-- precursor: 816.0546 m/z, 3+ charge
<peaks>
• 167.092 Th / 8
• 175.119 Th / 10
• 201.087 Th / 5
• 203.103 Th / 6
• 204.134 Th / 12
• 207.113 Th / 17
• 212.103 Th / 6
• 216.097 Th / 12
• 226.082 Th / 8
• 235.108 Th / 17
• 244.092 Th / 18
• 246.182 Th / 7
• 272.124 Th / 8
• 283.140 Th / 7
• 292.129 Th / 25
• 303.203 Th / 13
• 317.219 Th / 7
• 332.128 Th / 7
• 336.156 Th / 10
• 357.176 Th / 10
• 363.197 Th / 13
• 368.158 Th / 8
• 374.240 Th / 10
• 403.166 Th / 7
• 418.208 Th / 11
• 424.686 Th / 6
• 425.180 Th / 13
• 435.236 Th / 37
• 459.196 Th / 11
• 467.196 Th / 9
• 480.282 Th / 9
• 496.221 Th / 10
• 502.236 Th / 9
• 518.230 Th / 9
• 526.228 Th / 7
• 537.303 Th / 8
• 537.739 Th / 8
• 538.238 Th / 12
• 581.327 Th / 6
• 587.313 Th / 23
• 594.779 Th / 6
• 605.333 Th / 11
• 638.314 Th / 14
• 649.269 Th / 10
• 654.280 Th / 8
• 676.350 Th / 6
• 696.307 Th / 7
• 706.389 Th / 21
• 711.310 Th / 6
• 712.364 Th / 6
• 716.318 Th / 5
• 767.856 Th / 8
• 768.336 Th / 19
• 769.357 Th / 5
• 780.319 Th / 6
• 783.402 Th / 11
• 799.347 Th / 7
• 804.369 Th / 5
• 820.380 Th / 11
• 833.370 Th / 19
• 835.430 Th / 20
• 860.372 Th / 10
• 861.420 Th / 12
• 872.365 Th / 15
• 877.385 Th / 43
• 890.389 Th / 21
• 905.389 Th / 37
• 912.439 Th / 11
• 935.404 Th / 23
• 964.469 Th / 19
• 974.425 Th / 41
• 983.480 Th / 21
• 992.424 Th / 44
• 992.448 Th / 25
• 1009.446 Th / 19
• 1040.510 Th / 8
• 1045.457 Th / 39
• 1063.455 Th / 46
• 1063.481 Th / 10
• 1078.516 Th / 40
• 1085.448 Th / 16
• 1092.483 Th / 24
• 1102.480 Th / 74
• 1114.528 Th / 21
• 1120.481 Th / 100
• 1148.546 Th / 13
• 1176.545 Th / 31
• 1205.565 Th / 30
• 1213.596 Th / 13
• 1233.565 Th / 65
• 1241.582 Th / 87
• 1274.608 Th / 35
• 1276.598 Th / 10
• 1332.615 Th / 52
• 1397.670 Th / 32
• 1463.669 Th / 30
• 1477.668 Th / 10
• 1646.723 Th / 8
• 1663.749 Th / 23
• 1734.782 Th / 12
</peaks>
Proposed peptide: (cam)-TEHTQNHSQIVMAEAMTYAVK
Confidence in the match: more likely than not, 65%
Next best: TEH(cam)TQNHSQIVMAEAMTYAVK [less likely, 5%]
Neutral mass: 2445.142 Da
Peak annotations (first sequence):
246.182  y2
272.124  internal-AEA
317.219  y3
332.128  internal-MAE
336.156  internal-TYA
368.158  internal-EHT
403.166  internal-MAEA
425.180  b3
467.196  internal-AMTY
480.282  y4
526.228  b4
581.327  y5
654.280  b5
712.364  y6
767.856  b13^2
768.336  b6
783.402  y7
905.389  b7
912.439  y8
974.425  b8-H2O
983.480  y9
992.424  b8
1092.483  b19-NH3^2
1102.480  b9-H2O
1114.528  y10
1120.481  b9
1205.565  a10
1213.596  y11
1233.565  b10
1332.615  b11
1463.669  b12
1646.723  b14-NH3
1663.749  b14
1734.782  b15

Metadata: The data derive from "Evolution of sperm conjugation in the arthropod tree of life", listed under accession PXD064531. The sample: organism: Cuerna striata; material: spermatostyles (pooled from several males); extract: SDS-PAGE gel slice, in-gel tryptic digest; fraction: gel slice 2. Enzymatic digestion was performed using trypsin. Spectrometer: Orbitrap Fusion Lumos.